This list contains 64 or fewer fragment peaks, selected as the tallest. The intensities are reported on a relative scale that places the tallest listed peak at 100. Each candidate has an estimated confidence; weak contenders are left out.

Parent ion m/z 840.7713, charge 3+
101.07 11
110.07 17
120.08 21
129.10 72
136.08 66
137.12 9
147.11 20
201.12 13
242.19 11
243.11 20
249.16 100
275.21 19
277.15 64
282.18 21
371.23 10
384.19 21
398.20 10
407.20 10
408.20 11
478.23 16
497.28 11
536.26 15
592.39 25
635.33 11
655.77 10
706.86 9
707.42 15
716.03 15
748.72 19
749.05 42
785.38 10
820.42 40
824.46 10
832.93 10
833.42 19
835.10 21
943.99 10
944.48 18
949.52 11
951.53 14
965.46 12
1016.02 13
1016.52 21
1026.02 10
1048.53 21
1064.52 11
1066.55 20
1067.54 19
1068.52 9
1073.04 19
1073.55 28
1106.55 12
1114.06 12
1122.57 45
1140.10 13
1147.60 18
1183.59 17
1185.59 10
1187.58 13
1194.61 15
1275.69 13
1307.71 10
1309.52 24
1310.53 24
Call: YIVNGSHEANKLQDMLDGFIKK
Estimated probability: 99%
Modifications: none | Formula: C112H178N30O34S | Theoretical neutral mass: 2519.2842 Da | Cleavages seen: 12 of 21 | Protein's organism: Homo sapiens | Measured neutral mass: 2519.292 Da
Peaks accounted for: y_1 at 147.11 | y_2 at 275.21 | y_5 at 592.39 | y_6 at 707.42 | y_8 at 951.53 | y_9 at 1066.55 | y_10 at 1194.61 | y_11 at 1307.71 | y_16^2 at 943.99 | y_18^2 at 1016.02 | y_19^2 at 1073.04 | y_20^2 at 1122.57 | y_20^3 at 748.72 | b_2 at 277.15 | b_14^2 at 785.38 | b_21^2 at 1187.58 | y_1-18 at 129.10 | y_9-18 at 1048.53 | y_19-17^2 at 1064.52 | y_20-17^2 at 1114.06 | a_2 at 249.16 | prec-17^3 at 835.10 | internal KL at 242.19 | Q immonium at 101.07 | H immonium at 110.07 | F immonium at 120.08 | Y immonium at 136.08 | y_20^3 isotope at 749.05 | y_18^2 isotope at 1016.52 | y_19^2 isotope at 1073.55

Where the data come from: Sample origin: Homo sapiens. Digestion protease: trypsin. The fragmentation method was HCD.